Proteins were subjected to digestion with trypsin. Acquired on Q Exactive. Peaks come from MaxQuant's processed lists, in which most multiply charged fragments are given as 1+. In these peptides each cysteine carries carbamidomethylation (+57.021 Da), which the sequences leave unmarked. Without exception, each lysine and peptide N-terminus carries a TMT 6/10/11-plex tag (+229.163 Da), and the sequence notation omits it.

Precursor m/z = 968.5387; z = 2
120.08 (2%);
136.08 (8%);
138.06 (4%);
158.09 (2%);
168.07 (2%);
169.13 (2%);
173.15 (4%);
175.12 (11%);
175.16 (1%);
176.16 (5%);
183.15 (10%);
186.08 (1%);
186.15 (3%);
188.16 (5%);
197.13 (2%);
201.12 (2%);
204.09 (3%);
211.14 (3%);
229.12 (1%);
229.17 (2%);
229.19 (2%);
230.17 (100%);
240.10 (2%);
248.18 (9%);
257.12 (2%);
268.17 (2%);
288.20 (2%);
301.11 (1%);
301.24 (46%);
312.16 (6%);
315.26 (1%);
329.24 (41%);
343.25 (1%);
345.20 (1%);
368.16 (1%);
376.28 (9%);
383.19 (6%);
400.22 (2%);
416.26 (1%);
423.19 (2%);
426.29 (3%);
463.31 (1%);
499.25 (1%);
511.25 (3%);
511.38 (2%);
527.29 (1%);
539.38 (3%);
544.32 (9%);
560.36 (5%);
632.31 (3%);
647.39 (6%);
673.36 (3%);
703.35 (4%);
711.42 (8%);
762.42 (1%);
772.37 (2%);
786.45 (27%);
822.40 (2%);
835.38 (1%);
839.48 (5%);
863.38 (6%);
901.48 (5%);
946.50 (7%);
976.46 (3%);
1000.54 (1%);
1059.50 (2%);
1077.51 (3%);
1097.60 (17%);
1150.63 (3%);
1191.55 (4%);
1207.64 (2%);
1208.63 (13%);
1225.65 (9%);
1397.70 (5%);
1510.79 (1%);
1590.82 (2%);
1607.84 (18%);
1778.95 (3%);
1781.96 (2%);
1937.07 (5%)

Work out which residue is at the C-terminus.
R = arginine.

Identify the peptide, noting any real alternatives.
IPVGDQPVNIEEQIR (confident, 99%)

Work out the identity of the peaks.
ion	m/z
y1-NH3	158.09
y1	175.12
cleaved tag	230.17
y2	288.20
a1	315.26
b1	343.25
y3	416.26
a3	511.38
y4-H2O	527.29
b3	539.38
b5	711.42
b6	839.48
y7	901.48
y8	1000.54
y9	1097.60
y10-H2O	1207.64
y10-NH3	1208.63
y10	1225.65
y12	1397.70

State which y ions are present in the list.
y1, y2, y3, y7, y8, y9, y10 and y12.

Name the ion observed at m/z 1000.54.
m/z 1000.54: y8, the last 8 residues (VNIEEQIR), charge 1+.

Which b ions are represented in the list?
b1, b3, b5 and b6.

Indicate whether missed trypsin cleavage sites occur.
There are none.